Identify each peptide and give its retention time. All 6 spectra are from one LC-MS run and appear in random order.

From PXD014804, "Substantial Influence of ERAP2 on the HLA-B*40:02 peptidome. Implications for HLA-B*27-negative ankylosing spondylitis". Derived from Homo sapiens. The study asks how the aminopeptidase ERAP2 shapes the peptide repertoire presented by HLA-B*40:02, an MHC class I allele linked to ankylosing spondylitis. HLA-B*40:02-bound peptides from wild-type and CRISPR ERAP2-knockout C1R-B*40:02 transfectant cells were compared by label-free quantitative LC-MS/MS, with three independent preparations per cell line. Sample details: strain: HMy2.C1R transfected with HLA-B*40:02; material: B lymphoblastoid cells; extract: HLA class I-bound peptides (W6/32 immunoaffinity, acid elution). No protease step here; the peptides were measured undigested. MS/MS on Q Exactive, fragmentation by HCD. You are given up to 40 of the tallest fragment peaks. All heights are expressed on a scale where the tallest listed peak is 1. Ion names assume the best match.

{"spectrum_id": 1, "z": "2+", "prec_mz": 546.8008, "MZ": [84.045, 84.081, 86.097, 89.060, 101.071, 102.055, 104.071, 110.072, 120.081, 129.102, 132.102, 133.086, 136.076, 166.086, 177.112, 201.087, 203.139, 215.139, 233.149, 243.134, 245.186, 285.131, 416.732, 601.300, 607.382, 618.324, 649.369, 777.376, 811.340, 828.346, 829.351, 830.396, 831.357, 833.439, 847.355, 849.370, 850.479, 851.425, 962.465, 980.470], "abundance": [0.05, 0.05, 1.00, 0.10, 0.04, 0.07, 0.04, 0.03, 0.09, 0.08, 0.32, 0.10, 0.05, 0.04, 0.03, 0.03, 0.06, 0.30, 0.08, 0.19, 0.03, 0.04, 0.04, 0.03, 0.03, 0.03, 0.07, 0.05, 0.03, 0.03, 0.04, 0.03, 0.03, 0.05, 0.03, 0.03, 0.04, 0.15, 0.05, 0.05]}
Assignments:
imm. E-H2O: 84.045
imm. K-NH3: 84.081
imm. L/I: 86.097
imm. Q: 101.071
imm. E: 102.055
imm. F: 120.081
y1: 132.102
a2: 215.139
y2: 233.149
b2: 243.134
y7-H2O 2+: 416.732
y5: 607.382
y7-NH3: 833.439
Top hit: LEQDFKVTL (99%)
RT (min): 75.2

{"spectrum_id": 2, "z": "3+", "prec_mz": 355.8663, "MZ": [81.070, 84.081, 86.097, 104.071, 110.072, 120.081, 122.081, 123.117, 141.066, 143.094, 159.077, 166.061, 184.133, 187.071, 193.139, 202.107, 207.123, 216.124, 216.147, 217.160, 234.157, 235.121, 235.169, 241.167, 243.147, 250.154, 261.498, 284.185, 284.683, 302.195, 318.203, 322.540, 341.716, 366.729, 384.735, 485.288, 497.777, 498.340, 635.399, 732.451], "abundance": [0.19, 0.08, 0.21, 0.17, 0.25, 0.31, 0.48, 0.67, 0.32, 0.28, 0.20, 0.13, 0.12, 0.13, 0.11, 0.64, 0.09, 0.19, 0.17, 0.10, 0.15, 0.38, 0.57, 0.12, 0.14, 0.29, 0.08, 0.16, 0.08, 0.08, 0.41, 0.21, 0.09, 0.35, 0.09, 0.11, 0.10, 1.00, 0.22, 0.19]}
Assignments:
imm. L/I: 86.097
imm. H: 110.072
imm. F: 120.081
a2: 159.077
b2: 187.071
y5 2+: 318.203
y6 2+: 366.729
y8 2+: 497.777
y4: 498.340
y5: 635.399
y6: 732.451
Top hit: ADFPHPLRL (99%)
RT (min): 68.4

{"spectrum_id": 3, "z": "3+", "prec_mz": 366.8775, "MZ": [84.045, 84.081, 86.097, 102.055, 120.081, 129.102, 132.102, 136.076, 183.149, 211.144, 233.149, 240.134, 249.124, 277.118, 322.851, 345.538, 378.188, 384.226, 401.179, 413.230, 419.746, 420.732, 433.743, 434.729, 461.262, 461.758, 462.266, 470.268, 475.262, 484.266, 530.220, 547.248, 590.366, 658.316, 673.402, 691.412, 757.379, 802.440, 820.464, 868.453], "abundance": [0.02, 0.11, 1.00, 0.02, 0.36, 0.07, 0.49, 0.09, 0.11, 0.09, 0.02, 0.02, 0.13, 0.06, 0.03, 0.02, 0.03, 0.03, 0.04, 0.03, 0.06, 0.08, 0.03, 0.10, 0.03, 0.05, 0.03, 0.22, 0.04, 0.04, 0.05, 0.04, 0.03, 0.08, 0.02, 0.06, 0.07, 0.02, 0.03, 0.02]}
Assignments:
imm. E-H2O: 84.045
imm. K-NH3: 84.081
imm. L/I: 86.097
imm. E: 102.055
y1: 132.102
PL-CO internal: 183.149
PL internal: 211.144
b6 2+: 378.188
b3: 401.179
b7 2+: 434.729
b8-H2O 2+: 475.262
b8 2+: 484.266
b4: 530.220
b5: 658.316
b7: 868.453
Top hit: REDEKPLVL (99%)
RT (min): 47.3

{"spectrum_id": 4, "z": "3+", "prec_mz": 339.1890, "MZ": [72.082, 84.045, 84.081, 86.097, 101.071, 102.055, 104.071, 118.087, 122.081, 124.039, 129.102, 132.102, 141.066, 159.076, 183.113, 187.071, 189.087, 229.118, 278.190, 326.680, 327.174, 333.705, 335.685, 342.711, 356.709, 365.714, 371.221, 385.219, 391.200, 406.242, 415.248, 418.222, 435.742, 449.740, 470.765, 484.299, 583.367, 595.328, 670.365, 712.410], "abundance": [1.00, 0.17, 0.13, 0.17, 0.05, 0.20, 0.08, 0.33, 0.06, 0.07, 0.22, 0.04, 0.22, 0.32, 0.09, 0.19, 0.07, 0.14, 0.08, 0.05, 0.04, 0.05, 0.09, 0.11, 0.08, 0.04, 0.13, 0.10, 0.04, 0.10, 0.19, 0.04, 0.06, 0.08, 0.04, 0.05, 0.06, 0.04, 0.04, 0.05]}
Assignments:
imm. V: 72.082
imm. E-H2O: 84.045
imm. K-NH3: 84.081
imm. Q: 101.071
imm. E: 102.055
y1: 118.087
a2: 159.076
b2: 187.071
y2-H2O: 229.118
b6-H2O 2+: 326.680
b6-NH3 2+: 327.174
b6 2+: 335.685
b7 2+: 385.219
y7-H2O 2+: 406.242
y7 2+: 415.248
b8 2+: 449.740
y8-H2O 2+: 470.765
ARKQ internal: 484.299
b6: 670.365
Top hit: GEARKQVEV (99%)
RT (min): 21.4

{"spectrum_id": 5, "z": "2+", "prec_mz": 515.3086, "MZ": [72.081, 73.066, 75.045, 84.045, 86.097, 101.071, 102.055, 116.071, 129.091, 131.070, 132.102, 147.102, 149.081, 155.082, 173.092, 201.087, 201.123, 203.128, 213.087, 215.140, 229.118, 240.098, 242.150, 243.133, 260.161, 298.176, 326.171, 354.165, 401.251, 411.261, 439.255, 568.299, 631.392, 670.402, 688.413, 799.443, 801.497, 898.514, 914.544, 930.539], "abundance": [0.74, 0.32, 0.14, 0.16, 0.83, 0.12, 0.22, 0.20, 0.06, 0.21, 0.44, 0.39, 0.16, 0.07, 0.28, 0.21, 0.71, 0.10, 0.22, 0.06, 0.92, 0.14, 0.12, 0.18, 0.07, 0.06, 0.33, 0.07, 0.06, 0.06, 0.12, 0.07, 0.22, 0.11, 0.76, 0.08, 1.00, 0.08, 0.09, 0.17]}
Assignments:
imm. V: 72.081
imm. E-H2O: 84.045
imm. L/I: 86.097
imm. E: 102.055
y1: 132.102
GP internal: 155.082
a2: 201.123
EI-CO internal: 215.140
b2: 229.118
EI internal: 243.133
y7 2+: 401.251
y5: 631.392
y6: 688.413
b7: 799.443
y7: 801.497
b8: 898.514
y8: 930.539
Top hit: VEIGPRFVL (99%)
RT (min): 86.3

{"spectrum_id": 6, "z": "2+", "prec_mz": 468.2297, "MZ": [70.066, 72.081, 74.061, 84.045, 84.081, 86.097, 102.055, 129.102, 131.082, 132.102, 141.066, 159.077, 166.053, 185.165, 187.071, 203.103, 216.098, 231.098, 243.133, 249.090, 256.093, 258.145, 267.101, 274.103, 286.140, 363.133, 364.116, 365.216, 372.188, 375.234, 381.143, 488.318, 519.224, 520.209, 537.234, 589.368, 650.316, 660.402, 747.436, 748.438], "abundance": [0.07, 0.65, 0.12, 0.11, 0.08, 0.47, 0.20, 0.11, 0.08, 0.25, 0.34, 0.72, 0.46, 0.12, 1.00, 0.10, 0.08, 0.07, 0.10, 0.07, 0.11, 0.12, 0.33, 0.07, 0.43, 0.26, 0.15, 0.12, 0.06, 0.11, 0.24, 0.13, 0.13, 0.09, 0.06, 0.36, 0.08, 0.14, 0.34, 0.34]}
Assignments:
imm. V: 72.081
imm. T: 74.061
imm. E-H2O: 84.045
imm. L/I: 86.097
imm. E: 102.055
a2: 159.077
y1: 166.053
b2: 187.071
y2-CH4SO: 203.103
NT internal: 216.098
y2-H2O: 249.090
a3: 258.145
y2: 267.101
b3: 286.140
y3-H2O: 363.133
y3-NH3: 364.116
GVNT internal: 372.188
y3: 381.143
y5-H2O: 519.224
y5-NH3: 520.209
y5: 537.234
y6: 650.316
Top hit: GEVIGVNTM[Oxidation] (99%)
Apparently also in the isolation window: GESATLRSL (2+), giving y1 132.102, b3 274.103, y3 375.234, y4 488.318, y5 589.368, y6 660.402, y7 747.436
RT (min): 48.4